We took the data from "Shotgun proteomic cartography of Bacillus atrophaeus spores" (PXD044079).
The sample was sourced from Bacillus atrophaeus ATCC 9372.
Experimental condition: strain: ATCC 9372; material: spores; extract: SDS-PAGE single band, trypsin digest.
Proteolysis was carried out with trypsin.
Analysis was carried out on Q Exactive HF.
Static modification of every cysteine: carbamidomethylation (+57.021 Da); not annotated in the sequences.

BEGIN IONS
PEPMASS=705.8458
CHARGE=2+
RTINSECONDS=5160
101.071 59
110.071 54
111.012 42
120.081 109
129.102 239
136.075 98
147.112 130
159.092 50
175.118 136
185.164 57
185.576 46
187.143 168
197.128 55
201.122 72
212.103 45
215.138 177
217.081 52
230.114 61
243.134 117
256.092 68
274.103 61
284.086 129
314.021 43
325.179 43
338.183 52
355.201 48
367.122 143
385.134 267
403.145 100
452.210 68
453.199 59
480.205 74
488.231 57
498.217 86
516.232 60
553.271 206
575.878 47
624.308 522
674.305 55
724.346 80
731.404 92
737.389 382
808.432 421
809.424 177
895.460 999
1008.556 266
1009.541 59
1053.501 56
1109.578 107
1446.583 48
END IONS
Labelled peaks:
m/z 101.071: imm. Q
m/z 136.075: imm. Y
m/z 175.118: y1+
m/z 187.143: int. TL-CO
m/z 197.128: int. TL-H2O
m/z 201.122: int. LS
m/z 215.138: int. TL
m/z 217.081: int. DT
m/z 274.103: a3+
m/z 284.086: b3-H2O+
m/z 338.183: y2+
m/z 385.134: b4-H2O+
m/z 403.145: b4+
m/z 488.231: a5+
m/z 498.217: b5-H2O+
m/z 516.232: b5+
m/z 553.271: y4+
m/z 624.308: y5+
m/z 674.305: b7+
m/z 737.389: y6+
m/z 808.432: y7+
m/z 895.460: y8+
m/z 1008.556: y9+
m/z 1109.578: y10+
Sequences that fit:
* Q[Deamidated]GDTLSAIASQYR	99%
Theoretical neutral mass: 1409.6787 Da | Cleavages seen: 9 of 12 | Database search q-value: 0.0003 | Observed mass: 1409.677 Da